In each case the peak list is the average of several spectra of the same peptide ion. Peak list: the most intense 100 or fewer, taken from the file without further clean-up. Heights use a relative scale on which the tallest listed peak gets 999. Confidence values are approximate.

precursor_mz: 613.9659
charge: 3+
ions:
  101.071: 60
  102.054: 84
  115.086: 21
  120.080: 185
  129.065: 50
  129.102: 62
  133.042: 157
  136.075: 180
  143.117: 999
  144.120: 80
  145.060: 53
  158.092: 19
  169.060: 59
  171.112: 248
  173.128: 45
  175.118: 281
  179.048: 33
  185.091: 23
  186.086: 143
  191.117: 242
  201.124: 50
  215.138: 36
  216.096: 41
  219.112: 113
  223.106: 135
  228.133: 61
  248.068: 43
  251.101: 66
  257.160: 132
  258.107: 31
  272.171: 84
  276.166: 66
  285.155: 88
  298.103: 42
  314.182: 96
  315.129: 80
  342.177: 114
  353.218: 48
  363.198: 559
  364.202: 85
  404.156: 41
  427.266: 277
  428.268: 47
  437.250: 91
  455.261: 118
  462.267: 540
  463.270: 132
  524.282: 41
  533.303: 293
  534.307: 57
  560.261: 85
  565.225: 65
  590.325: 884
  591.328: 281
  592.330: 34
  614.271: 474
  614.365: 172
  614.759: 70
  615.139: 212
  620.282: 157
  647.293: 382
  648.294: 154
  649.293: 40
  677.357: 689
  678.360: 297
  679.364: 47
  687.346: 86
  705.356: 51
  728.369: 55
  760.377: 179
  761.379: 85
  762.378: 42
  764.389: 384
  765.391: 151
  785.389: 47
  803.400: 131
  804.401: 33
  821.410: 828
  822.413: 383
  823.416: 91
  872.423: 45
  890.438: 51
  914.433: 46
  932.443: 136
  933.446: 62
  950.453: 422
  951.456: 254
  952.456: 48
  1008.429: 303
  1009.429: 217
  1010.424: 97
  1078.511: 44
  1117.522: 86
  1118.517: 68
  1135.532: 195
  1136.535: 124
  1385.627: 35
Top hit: GIGGGISYGQEGSSGAVSTR, probability 0.99
Modifications: none; Calculated monoisotopic mass: 1838.8759 Da; Backbone bonds with an ion: 17 of 19; From protein: Keratin-associated protein 1-5 (KRTAP1-5, Q9BYS1); Taxon: Homo sapiens; Order not shown by the fragments: G1-I2, S7-Y8
Peak annotations:
101.071 Imm-Q
102.054 Imm-E
129.065 int. GA
136.075 Imm-Y
143.117 a2
144.120 a2 isotope
145.060 int. GS
158.092 y1-NH3
171.112 b2
173.128 int. IS-CO
175.118 y1
186.086 int. GQ
201.124 int. IS
216.096 int. SGA
223.106 int. SY-CO
228.133 b3
251.101 int. SY
257.160 a4
258.107 int. QE
276.166 y2
285.155 b4
314.182 a5
315.129 int. GQE
342.177 b5
363.198 y3
364.202 y3 isotope
427.266 a6
428.268 a6 isotope
437.250 b6-H2O
455.261 b6
462.267 y4
463.270 y4 isotope
524.282 b7-H2O
533.303 y5
534.307 y5 isotope
590.325 y6
591.328 y6 isotope
592.330 y6 2nd isotope
677.357 y7
678.360 y7 isotope
679.364 y7 2nd isotope
687.346 b8-H2O
705.356 b8
764.389 y8
765.391 y8 isotope
803.400 y9-H2O
804.401 y9-H2O isotope
821.410 y9
822.413 y9 isotope
823.416 y9 2nd isotope
872.423 b10-H2O
890.438 b10
932.443 y10-H2O
933.446 y10-H2O isotope
950.453 y10
951.456 y10 isotope
952.456 y10 2nd isotope
1078.511 y11
1117.522 y12-H2O
1118.517 y12-H2O isotope
1135.532 y12
1136.535 y12 isotope
1385.627 y14

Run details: The sample under study is from Homo sapiens. The spectra were recorded with HCD fragmentation.